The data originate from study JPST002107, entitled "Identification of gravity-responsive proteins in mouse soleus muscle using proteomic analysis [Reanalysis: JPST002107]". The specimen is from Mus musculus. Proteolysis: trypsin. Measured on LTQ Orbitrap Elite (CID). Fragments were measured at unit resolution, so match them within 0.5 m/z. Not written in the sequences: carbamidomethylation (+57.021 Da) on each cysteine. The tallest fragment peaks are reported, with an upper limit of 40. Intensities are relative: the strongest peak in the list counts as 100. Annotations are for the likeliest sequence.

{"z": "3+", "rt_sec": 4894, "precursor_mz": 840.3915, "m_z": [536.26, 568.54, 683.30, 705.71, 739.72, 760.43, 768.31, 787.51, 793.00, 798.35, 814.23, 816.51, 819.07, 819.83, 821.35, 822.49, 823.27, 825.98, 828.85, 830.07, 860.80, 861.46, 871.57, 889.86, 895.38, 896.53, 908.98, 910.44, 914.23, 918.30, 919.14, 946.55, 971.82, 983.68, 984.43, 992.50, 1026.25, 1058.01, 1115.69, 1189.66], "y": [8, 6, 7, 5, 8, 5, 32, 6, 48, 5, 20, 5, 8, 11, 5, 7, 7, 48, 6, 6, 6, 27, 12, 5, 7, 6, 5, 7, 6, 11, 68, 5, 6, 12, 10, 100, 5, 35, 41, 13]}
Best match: unidentified